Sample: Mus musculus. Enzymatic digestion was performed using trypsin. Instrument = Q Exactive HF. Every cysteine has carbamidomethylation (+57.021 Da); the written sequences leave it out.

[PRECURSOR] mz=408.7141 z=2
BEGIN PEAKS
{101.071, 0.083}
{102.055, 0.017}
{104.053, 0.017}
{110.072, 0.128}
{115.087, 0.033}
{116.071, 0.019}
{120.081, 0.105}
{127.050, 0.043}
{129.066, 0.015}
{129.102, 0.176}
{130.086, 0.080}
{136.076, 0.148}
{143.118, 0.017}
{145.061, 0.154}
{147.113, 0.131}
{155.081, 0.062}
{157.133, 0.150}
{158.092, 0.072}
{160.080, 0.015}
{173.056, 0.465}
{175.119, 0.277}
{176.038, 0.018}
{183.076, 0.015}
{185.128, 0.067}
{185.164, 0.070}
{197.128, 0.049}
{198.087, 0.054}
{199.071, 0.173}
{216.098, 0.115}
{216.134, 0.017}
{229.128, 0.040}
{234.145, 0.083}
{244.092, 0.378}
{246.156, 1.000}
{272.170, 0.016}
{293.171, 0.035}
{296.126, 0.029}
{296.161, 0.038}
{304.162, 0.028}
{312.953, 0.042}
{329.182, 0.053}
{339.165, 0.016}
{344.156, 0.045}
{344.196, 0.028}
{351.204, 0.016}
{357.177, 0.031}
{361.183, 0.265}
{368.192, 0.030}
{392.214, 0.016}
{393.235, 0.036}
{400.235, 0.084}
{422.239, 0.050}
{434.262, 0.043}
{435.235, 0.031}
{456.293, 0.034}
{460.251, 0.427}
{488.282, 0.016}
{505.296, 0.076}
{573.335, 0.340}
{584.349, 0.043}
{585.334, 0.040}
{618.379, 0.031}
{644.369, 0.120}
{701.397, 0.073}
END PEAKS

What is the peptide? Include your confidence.
N[Deamidated]GALVDAR (near certain, 99%)

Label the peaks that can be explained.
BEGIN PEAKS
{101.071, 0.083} [int GA-CO]
{102.055, 0.017} [unknown]
{104.053, 0.017} [unknown]
{110.072, 0.128} [unknown]
{115.087, 0.033} [unknown]
{116.071, 0.019} [unknown]
{120.081, 0.105} [unknown]
{127.050, 0.043} [unknown]
{129.066, 0.015} [int GA]
{129.102, 0.176} [unknown]
{130.086, 0.080} [unknown]
{136.076, 0.148} [unknown]
{143.118, 0.017} [unknown]
{145.061, 0.154} [a_2]
{147.113, 0.131} [unknown]
{155.081, 0.062} [unknown]
{157.133, 0.150} [int AL-CO]
{158.092, 0.072} [y_1-NH3]
{160.080, 0.015} [unknown]
{173.056, 0.465} [b_2]
{175.119, 0.277} [y_1]
{176.038, 0.018} [unknown]
{183.076, 0.015} [unknown]
{185.128, 0.067} [int AL]
{185.164, 0.070} [unknown]
{197.128, 0.049} [unknown]
{198.087, 0.054} [unknown]
{199.071, 0.173} [unknown]
{216.098, 0.115} [a_3]
{216.134, 0.017} [unknown]
{229.128, 0.040} [y_2-NH3]
{234.145, 0.083} [unknown]
{244.092, 0.378} [b_3]
{246.156, 1.000} [y_2]
{272.170, 0.016} [unknown]
{293.171, 0.035} [unknown]
{296.126, 0.029} [unknown]
{296.161, 0.038} [unknown]
{304.162, 0.028} [unknown]
{312.953, 0.042} [unknown]
{329.182, 0.053} [a_4]
{339.165, 0.016} [b_4-H2O]
{344.156, 0.045} [y_3-NH3]
{344.196, 0.028} [unknown]
{351.204, 0.016} [y_7++]
{357.177, 0.031} [b_4]
{361.183, 0.265} [y_3]
{368.192, 0.030} [unknown]
{392.214, 0.016} [unknown]
{393.235, 0.036} [unknown]
{400.235, 0.084} [unknown]
{422.239, 0.050} [unknown]
{434.262, 0.043} [unknown]
{435.235, 0.031} [unknown]
{456.293, 0.034} [unknown]
{460.251, 0.427} [y_4]
{488.282, 0.016} [unknown]
{505.296, 0.076} [unknown]
{573.335, 0.340} [y_5]
{584.349, 0.043} [unknown]
{585.334, 0.040} [unknown]
{618.379, 0.031} [unknown]
{644.369, 0.120} [y_6]
{701.397, 0.073} [y_7]
END PEAKS

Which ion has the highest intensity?
m/z 246.156 = y_2; the last 2 residues (AR), charge 1+.

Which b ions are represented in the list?
b2, b3 and b4.

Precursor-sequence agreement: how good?
The deviation from the calculated m/z of 408.7141 is -0.1 ppm.

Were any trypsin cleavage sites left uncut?
No site was missed.